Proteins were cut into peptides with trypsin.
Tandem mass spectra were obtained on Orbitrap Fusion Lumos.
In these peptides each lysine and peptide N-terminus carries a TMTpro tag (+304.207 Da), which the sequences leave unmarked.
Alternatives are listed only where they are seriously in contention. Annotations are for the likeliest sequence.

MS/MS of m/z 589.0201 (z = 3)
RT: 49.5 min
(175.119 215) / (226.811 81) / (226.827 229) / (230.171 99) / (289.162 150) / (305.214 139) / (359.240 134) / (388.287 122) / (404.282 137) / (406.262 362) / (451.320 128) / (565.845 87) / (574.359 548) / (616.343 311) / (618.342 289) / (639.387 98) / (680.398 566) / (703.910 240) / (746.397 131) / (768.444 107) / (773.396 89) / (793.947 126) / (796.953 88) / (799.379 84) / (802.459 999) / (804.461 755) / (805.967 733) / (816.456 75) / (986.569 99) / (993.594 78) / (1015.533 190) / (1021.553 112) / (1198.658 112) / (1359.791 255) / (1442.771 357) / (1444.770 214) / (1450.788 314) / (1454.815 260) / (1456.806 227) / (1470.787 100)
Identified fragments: 175.119 (y(1)), 305.214 (tag ion), 359.240 (y(3)), 406.262 (b(1)), 565.845 (y(7)-NH3++), 574.359 (y(7)++), 618.342 (b(3)), 639.387 (b(6)++), 680.398 (y(9)++), 703.910 (b(7)++), 746.397 (b(4)), 1359.791 (y(9))
Candidate sequences:
1. TPDQVKEIAR 0.99
Modified residues: only the fixed ones
Formula: C65[13C]14H135N17[15N]4O23
Precursor error: -0.3 ppm
Backbone bonds with an ion: 6 of 9
Measured neutral mass: 1764.038 Da